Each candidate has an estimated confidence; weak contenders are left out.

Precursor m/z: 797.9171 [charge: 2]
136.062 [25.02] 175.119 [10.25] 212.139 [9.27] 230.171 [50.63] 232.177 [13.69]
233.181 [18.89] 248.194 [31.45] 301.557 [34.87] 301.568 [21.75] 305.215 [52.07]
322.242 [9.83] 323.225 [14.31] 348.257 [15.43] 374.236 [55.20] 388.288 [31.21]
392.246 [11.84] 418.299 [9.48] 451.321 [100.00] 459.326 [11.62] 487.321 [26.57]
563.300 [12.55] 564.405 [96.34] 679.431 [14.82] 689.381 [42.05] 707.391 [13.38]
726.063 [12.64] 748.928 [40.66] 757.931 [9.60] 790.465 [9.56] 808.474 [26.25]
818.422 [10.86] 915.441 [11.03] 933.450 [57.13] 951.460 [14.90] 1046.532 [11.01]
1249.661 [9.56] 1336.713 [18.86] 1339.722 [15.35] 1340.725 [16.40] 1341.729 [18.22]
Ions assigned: 451.32 y1 +K(tmtpro), 564.41 y2 +L, 679.43 y3 +D, 808.47 y4 +E, 392.25 b1 +(tmtpro)-S, 790.47 y4-H2O, 487.32 b2-H2O, 689.38 b4-H3PO4, 818.42 b5-H3PO4, 933.45 b6-H3PO4, 1046.53 b7-H3PO4, 748.93 p-H3PO4^2, 305.22 whole tag
Suggested sequence: (tmtpro)-SLS(ph)DEDLK(tmtpro) 55% / (tmtpro)-S(ph)LSDEDLK(tmtpro) 45%
The peaks do not settle the modification site.
Taxon: Mus musculus
Measured neutral mass: 1593.820 Da

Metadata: organism=Mus musculus. Sample conditions: material: brain. Protein digestion was performed with trypsin. Recorded with HCD fragmentation (instrument: Q Exactive HF).